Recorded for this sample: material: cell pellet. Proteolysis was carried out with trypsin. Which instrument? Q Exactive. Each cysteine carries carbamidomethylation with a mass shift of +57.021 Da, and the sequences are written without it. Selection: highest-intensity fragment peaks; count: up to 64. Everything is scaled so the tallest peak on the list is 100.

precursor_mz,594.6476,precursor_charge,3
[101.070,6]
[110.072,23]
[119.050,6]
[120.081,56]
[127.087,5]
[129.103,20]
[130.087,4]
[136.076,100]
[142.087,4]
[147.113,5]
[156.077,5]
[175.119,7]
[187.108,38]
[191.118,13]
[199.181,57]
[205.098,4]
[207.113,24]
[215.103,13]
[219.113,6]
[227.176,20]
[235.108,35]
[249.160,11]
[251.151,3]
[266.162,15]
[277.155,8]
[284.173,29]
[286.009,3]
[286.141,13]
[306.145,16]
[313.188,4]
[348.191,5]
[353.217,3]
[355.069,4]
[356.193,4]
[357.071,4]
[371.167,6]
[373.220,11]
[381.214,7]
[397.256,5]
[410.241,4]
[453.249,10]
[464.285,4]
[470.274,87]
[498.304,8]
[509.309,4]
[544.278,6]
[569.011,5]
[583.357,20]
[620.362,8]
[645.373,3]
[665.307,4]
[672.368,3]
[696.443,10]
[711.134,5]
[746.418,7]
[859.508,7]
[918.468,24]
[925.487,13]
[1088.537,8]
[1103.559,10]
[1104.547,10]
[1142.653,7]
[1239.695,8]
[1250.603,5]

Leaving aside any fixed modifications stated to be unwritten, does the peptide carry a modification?
No modification to report.

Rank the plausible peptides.
LLYAAFGQGDTFTIHK
Conf.: very strong

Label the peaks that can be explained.
101.070	imm Q
110.072	imm H
120.081	imm F
129.103	y1-H2O
130.087	y1-NH3
136.076	imm Y
147.113	y1
191.118	AF-CO internal
199.181	a2
205.098	FG internal
207.113	YA-CO internal
219.113	AF internal
227.176	b2
235.108	YA internal
249.160	LY-CO internal
251.151	IH internal
266.162	y2-H2O
277.155	LY internal
284.173	y2
306.145	YAA internal
348.191	LYA internal
397.256	y3
498.304	y4
645.373	y5
746.418	y6
918.468	y8
1103.559	y10

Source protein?
Lipoprotein (HMPREF9195_00934, A0AA87NRF3, Treponema medium), residues 95 to 110.

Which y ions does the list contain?
y1, y2, y3, y4, y5, y6, y8 and y10.

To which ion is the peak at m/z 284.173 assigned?
At m/z 284.173: y2, corresponding to the last 2 residues (HK), charge 1+.